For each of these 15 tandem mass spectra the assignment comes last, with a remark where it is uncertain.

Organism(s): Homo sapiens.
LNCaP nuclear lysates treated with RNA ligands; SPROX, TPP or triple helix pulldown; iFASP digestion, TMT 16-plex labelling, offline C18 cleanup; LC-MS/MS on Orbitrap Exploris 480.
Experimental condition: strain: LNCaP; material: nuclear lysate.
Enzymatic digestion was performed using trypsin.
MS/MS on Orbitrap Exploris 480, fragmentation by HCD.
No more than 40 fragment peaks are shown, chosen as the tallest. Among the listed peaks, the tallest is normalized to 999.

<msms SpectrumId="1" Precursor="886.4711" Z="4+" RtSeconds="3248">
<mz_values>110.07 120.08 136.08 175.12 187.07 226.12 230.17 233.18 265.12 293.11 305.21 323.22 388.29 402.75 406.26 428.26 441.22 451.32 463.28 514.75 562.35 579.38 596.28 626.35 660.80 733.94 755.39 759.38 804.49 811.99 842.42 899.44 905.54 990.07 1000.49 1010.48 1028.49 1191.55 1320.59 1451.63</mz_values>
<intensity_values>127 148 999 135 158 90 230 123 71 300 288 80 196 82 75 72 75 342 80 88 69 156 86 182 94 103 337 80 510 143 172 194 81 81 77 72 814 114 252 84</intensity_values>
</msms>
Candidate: [TMTpro]-TGYESGEYEMLGEGLGVK[TMTpro]ETPQQK[TMTpro] (prob. 99%)
PTMs: a TMTpro tag on the N-terminus, a TMTpro tag on K18 and a TMTpro tag on K24
Bonds covered: 17 of 23
Source protein: Dynactin subunit 2 (DCTN2, Q13561)
Species: Homo sapiens
Observed mass: 3541.855 Da
Residues the ladder does not order: G12-L15, G16-V17, K18-E19, P21-Q22
Marked peaks:
- imm(Y), 136.08
- int GE, 187.07
- int PQ, 226.12
- int YE-CO, 265.12
- int YE, 293.11
- cleaved tag, 305.21
- y4^2, 402.75
- b1, 406.26
- y1, 451.32
- b2, 463.28
- y2-NH3, 562.35
- y2, 579.38
- b3, 626.35
- y7^2, 733.94
- b4, 755.39
- y4, 804.49
- y9^2, 811.99
- b5, 842.42
- b6, 899.44
- y5, 905.54
- y13^2, 990.07
- a7, 1000.49
- b7-H2O, 1010.48
- b7, 1028.49
- b8, 1191.55
- b9, 1320.59
- b10, 1451.63

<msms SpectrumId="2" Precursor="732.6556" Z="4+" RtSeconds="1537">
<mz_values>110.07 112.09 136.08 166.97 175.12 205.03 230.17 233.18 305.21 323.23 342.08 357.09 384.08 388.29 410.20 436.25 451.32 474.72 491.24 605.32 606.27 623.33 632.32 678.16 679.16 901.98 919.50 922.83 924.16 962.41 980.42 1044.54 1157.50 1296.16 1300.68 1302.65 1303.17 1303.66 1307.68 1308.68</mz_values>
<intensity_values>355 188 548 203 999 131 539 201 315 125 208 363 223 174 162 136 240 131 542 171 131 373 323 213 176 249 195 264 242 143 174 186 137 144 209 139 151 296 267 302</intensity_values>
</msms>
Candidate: [TMTpro]-MK[TMTpro]QEPVK[TMTpro]PEEGRDMANR (prob. 90%)
PTMs: a TMTpro tag on the N-terminus, a TMTpro tag on K2 and a TMTpro tag on K7
Bonds covered: 7 of 16
Source protein: Transforming protein RhoA (RHOA, P61586)
Species: Homo sapiens
Observed mass: 2926.593 Da
Residues the ladder does not order: K2-E4, P5-E9, G11-R12, M14-N16
Marked peaks:
- imm(R-NH3), 112.09
- y1, 175.12
- cleaved tag, 305.21
- y7^2, 410.20
- b1, 436.25
- y8^2, 474.72
- y4, 491.24
- y5, 606.27
- y13^2, 901.98
- y10-NH3, 1157.50

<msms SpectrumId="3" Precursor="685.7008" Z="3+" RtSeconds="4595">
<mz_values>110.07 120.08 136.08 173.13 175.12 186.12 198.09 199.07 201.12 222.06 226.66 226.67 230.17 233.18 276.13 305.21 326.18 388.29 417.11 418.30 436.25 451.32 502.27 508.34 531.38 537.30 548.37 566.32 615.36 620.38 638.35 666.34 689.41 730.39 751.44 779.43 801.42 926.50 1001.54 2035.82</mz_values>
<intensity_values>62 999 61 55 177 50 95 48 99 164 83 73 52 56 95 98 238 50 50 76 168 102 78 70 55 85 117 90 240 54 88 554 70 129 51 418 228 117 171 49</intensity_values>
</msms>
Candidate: [TMTpro]-MTELFQSLADLNNVR (prob. 99%)
PTMs: a TMTpro tag on the N-terminus
Bonds covered: 11 of 14
Source protein: Utrophin (UTRN, P46939)
Species: Homo sapiens
Observed mass: 2054.081 Da
Residues the ladder does not order: S7-L8, N12-V14
Marked peaks:
- imm(F), 120.08
- int SL-CO, 173.13
- y1, 175.12
- int SL, 201.12
- int FQ, 276.13
- cleaved tag, 305.21
- b1, 436.25
- y4, 502.27
- b2, 537.30
- y5, 615.36
- a3, 638.35
- b3, 666.34
- y6, 730.39
- a4, 751.44
- b4, 779.43
- y7, 801.42
- b5, 926.50
- y9, 1001.54

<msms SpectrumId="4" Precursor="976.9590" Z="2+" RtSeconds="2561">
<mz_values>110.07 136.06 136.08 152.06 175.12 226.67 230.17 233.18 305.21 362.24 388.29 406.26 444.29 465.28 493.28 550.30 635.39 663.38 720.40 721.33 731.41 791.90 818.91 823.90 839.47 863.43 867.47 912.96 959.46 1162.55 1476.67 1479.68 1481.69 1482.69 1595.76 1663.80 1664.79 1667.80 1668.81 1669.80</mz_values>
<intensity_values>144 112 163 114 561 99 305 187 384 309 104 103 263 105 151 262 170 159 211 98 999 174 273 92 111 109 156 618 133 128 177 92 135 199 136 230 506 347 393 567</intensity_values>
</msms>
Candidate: [TMTpro]-GMGLGFTSSM[Oxidation]RGM[Oxidation]DAV (prob. 90%)
PTMs: a TMTpro tag on the N-terminus, oxidation on M10 and oxidation on M13
Bonds covered: 6 of 15
Source protein: Arginine/serine-rich coiled-coil protein 2 (RSRC2, Q7L4I2)
Species: Homo sapiens
Observed mass: 1951.903 Da
Residues the ladder does not order: T7-V16
Marked peaks:
- cleaved tag, 305.21
- b1, 362.24
- a2, 465.28
- b2, 493.28
- b3, 550.30
- a4, 635.39
- b4, 663.38
- b5, 720.40
- a6, 839.47
- b6, 867.47

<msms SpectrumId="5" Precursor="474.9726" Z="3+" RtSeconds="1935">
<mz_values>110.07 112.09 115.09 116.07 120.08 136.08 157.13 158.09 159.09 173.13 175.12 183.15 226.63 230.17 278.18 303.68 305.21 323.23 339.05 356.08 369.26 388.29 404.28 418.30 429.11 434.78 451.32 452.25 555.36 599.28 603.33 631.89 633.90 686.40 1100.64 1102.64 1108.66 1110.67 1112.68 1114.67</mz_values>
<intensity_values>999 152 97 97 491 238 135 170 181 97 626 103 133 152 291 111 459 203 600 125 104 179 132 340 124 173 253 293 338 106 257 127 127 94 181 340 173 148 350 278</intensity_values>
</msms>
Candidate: [TMTpro]-K[TMTpro]MPIIGR (prob. 95%)
PTMs: a TMTpro tag on the N-terminus and a TMTpro tag on K1
Bonds covered: 3 of 6
Source protein: Sphingosine-1-phosphate lyase 1 (SGPL1, O95470)
Species: Homo sapiens
Observed mass: 1421.896 Da
Residues the ladder does not order: P3-G6
Marked peaks:
- imm(R-NH3), 112.09
- y1-NH3, 158.09
- y1, 175.12
- y5^2, 278.18
- cleaved tag, 305.21
- b1^2, 369.26
- b2^2, 434.78
- y5, 555.36
- y6, 686.40

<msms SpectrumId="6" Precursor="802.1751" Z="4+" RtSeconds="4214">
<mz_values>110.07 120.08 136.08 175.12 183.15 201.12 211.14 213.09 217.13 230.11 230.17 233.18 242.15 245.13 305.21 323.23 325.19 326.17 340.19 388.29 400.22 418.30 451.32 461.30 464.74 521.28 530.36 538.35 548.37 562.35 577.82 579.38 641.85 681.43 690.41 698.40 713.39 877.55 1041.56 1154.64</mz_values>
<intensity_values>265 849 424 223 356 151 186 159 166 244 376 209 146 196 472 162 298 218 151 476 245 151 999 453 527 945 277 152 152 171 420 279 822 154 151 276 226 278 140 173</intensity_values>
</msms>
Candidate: [TMTpro]-LHEDELLQLVTQADVETEMQQK[TMTpro] (prob. 90%)
PTMs: a TMTpro tag on the N-terminus and a TMTpro tag on K22
Bonds covered: 9 of 21
Source protein: Golgin subfamily B member 1 (GOLGB1, Q14789)
Species: Homo sapiens
Observed mass: 3204.671 Da
Residues the ladder does not order: H2-D4, V10-Q20
Marked peaks:
- imm(H), 110.07
- int VT, 201.12
- int TQ, 230.11
- int LQ, 242.15
- cleaved tag, 305.21
- b4^2, 400.22
- b1, 418.30
- y1, 451.32
- b5^2, 464.74
- b6^2, 521.28
- y2-NH3, 562.35
- b7^2, 577.82
- y2, 579.38
- b8^2, 641.85
- y3-NH3, 690.41
- b9^2, 698.40
- b6, 1041.56
- b7, 1154.64

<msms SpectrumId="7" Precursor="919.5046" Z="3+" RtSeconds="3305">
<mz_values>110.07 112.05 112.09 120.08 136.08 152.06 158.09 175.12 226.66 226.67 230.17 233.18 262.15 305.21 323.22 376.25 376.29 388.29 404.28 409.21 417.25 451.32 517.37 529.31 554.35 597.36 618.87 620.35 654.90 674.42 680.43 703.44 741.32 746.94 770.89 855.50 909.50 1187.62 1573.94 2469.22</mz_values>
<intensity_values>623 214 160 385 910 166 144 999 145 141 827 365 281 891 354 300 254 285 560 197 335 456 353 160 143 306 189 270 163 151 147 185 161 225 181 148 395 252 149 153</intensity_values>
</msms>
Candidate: [TMTpro]-VLYNDLGAQVTEGK[TMTpro]QDLER (prob. 90%)
PTMs: a TMTpro tag on the N-terminus and a TMTpro tag on K14
Bonds covered: 6 of 18
Source protein: Utrophin (UTRN, P46939)
Species: Homo sapiens
Observed mass: 2755.492 Da
Residues the ladder does not order: N4-D5, L6-D16, L17-E18
Marked peaks:
- imm(R-NH3), 112.09
- imm(Y), 136.08
- y1-NH3, 158.09
- y1, 175.12
- cleaved tag, 305.21
- a1, 376.29
- b1, 404.28
- y3, 417.25
- b2, 517.37
- b3, 680.43
- b5, 909.50

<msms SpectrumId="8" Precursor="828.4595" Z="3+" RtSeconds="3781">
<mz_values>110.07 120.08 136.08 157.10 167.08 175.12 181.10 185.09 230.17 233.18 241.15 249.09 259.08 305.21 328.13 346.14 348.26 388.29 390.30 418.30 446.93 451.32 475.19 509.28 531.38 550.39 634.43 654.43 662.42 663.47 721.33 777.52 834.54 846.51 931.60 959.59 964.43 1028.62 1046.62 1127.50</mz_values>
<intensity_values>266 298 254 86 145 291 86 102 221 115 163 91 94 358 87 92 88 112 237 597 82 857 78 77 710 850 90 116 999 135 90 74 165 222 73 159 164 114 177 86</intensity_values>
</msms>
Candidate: [TMTpro]-ILMPSLSPTM[Oxidation]EEGNIVK[TMTpro] (prob. 99%)
PTMs: a TMTpro tag on the N-terminus, oxidation on M10 and a TMTpro tag on K17
Bonds covered: 11 of 16
Source protein: Pyruvate dehydrogenase protein X component, mitochondrial (PDHX, O00330)
Species: Homo sapiens
Observed mass: 2482.357 Da
Residues the ladder does not order: P4-S5, P8-E12
Marked peaks:
- int PS-CO, 157.10
- int PS-H2O, 167.08
- int PS, 185.09
- int TM[Oxidation], 249.09
- cleaved tag, 305.21
- int PTM[Oxidation]-H2O, 328.13
- int PTM[Oxidation], 346.14
- a1, 390.30
- b1, 418.30
- y1, 451.32
- int PTM[Oxidation]E, 475.19
- b2, 531.38
- y2, 550.39
- a3, 634.43
- b3, 662.42
- y3, 663.47
- y4, 777.52
- y5, 834.54
- b5, 846.51
- a6, 931.60
- b6, 959.59
- b7-H2O, 1028.62
- b7, 1046.62

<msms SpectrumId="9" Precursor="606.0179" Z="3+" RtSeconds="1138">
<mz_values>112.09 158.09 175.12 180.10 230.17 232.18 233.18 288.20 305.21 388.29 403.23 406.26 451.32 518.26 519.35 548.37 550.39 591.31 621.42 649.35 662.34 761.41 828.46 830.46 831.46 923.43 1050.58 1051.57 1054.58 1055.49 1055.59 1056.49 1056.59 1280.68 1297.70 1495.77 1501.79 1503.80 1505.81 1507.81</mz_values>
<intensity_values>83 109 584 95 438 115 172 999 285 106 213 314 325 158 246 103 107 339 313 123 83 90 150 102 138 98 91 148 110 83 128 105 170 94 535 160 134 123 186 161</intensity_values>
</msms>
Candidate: [TMTpro]-TLPSTSSSGSK[TMTpro]R (prob. 90%)
PTMs: a TMTpro tag on the N-terminus and a TMTpro tag on K11
Bonds covered: 3 of 11
Source protein: Nuclear factor 1 C-type (NFIC, P08651)
Species: Homo sapiens
Observed mass: 1815.032 Da
Residues the ladder does not order: P3-K11
Marked peaks:
- imm(R-NH3), 112.09
- y1-NH3, 158.09
- y1, 175.12
- cleaved tag, 305.21
- b1, 406.26
- b2, 519.35
- y10^2, 649.35
- y10-NH3, 1280.68
- y10, 1297.70

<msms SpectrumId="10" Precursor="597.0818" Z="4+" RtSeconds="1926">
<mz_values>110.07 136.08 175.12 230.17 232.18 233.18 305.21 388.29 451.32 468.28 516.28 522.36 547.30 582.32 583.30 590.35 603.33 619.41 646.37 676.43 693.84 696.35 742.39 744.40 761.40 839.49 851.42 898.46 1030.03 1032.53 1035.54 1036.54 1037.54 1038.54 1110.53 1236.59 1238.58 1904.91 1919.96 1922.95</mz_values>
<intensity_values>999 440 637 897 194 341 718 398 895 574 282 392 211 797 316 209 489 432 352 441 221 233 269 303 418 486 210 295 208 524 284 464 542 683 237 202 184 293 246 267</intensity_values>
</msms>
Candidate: [TMTpro]-YDREMK[TMTpro]DYGPAK[TMTpro] (prob. 99%)
PTMs: a TMTpro tag on the N-terminus, a TMTpro tag on K6 and a TMTpro tag on K12
Bonds covered: 7 of 11
Source protein: High mobility group protein B3 (HMGB3, O15347)
Species: Homo sapiens
Observed mass: 2384.298 Da
Residues the ladder does not order: R3-D7
Marked peaks:
- imm(Y), 136.08
- cleaved tag, 305.21
- y1, 451.32
- b1, 468.28
- b7^3, 516.28
- y2, 522.36
- b2, 583.30
- y3, 619.41
- y4, 676.43
- y5, 839.49
- b4-NH3, 851.42

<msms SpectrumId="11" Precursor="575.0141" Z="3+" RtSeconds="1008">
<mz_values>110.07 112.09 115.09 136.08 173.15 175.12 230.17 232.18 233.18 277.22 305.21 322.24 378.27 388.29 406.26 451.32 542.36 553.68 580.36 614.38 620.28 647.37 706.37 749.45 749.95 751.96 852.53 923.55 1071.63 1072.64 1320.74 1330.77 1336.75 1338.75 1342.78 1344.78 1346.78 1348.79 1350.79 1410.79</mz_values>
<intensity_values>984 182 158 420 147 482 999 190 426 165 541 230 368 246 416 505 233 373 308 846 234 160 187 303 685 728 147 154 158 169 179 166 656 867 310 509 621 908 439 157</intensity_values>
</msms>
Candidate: [TMTpro]-TM[Oxidation]SAK[TMTpro]EK[TMTpro] (prob. 90%)
PTMs: a TMTpro tag on the N-terminus, oxidation on M2, a TMTpro tag on K5 and a TMTpro tag on K7
Bonds covered: 4 of 6
Observed mass: 1722.020 Da
Residues the ladder does not order: M2-S3, A4-K5
Marked peaks:
- cleaved tag, 305.21
- a1, 378.27
- b1, 406.26
- y1, 451.32
- y4^2, 542.36
- precursor-CH4SO^3, 553.68
- y2, 580.36
- b4-CH4SO, 647.37

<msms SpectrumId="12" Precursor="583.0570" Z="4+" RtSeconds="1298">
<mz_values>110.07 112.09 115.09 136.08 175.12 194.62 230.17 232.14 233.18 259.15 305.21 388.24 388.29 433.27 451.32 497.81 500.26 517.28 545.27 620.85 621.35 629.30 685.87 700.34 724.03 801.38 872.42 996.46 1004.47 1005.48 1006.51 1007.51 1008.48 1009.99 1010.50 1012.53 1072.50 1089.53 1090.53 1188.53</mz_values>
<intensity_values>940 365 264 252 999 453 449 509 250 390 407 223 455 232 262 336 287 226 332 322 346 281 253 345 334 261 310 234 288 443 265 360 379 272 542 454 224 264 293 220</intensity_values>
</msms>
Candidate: [TMTpro]-QK[TMTpro]EMDEAATAEERGR (prob. 99%)
PTMs: a TMTpro tag on the N-terminus and a TMTpro tag on K2
Bonds covered: 7 of 14
Source protein: Eukaryotic translation initiation factor 4 gamma 1 (EIF4G1, Q04637)
Species: Homo sapiens
Observed mass: 2328.199 Da
Residues the ladder does not order: K2-E3, M4-D5, E6-E11
Marked peaks:
- imm(R-NH3), 112.09
- y1, 175.12
- y3^2, 194.62
- y2, 232.14
- y4^2, 259.15
- cleaved tag, 305.21
- y3, 388.24
- b1, 433.27
- b3^2, 497.81
- y4-NH3, 500.26
- y4, 517.28
- y10^2, 545.27
- b5^2, 620.85
- b5^2 13C, 621.35
- y5-NH3, 629.30
- y6-NH3, 700.34
- y7-NH3, 801.38
- y8-NH3, 872.42
- y10-NH3, 1072.50
- y10, 1089.53
- y10 13C, 1090.53

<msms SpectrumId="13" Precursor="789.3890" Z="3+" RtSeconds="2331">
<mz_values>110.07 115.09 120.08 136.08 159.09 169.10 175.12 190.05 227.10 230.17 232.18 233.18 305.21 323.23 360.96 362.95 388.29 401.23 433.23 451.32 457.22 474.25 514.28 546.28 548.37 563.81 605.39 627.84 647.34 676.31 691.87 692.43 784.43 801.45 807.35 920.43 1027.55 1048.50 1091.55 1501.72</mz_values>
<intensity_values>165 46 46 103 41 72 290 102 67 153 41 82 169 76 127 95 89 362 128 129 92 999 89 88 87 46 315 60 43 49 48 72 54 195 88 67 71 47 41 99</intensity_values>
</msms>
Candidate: [TMTpro]-RAM[Oxidation]ADPEVQQIMSDPAMR (prob. 90%)
PTMs: a TMTpro tag on the N-terminus and oxidation on M3
Bonds covered: 8 of 17
Source protein: Stress-induced-phosphoprotein 1 (STIP1, P31948)
Species: Homo sapiens
Observed mass: 2365.145 Da
Residues the ladder does not order: R1-D5, P6-E7, V8-Q9, S13-D14, P15-M17
Marked peaks:
- y1, 175.12
- cleaved tag, 305.21
- b5^2, 433.23
- y4-NH3, 457.22
- y4, 474.25
- b7^2, 546.28
- y6, 676.31
- b5-CH4SO, 801.45
- y7, 807.35
- y8, 920.43
- b7-CH4SO, 1027.55
- y9, 1048.50
- b7, 1091.55
- y13, 1501.72

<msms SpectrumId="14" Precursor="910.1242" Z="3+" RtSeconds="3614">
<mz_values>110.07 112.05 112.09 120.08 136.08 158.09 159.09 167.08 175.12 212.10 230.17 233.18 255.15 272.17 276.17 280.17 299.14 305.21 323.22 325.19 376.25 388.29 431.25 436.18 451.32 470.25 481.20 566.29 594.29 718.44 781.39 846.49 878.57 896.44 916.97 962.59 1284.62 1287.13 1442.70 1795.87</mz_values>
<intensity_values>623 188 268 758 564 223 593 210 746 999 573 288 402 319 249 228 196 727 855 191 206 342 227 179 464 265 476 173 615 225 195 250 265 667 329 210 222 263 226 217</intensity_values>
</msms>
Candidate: [TMTpro]-GTWERPGGAAPLGYDFWYQPR (prob. 60%)
Observed mass: 2727.351 Da
Marked peaks:
- imm(R-NH3), 112.09
- imm(F), 120.08
- imm(Y), 136.08
- y1-NH3, 158.09
- imm(W), 159.09
- y1, 175.12
- int PGG, 212.10
- y2-NH3, 255.15
- y2, 272.17
- cleaved tag, 305.21
- y6, 896.44
- b15^2, 916.97

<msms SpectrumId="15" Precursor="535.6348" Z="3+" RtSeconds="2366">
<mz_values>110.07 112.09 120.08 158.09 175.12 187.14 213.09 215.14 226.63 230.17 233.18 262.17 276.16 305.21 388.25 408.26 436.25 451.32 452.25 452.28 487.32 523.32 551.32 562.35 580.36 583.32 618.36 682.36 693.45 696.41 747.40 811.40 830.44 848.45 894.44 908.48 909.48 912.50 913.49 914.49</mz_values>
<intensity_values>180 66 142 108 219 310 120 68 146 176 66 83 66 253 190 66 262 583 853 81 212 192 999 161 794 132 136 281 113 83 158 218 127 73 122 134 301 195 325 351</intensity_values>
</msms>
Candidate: [TMTpro]-M[Oxidation]VMETIEK[TMTpro] (prob. 99%)
PTMs: a TMTpro tag on the N-terminus, oxidation on M1 and a TMTpro tag on K8
Bonds covered: 7 of 7
Source protein: Splicing factor 3B subunit 1 (SF3B1, O75533)
Species: Homo sapiens
Observed mass: 1603.883 Da
Residues the ladder does not order: none
Marked peaks:
- int TI-CO, 187.14
- int TI, 215.14
- cleaved tag, 305.21
- y1, 451.32
- b1, 452.25
- b2-CH4SO, 487.32
- a2, 523.32
- b2, 551.32
- y2-H2O, 562.35
- y2, 580.36
- b3-CH4SO, 618.36
- b3, 682.36
- y3, 693.45
- b4-CH4SO, 747.40
- b4, 811.40
- b5-CH4SO, 848.45
- b5-H2O, 894.44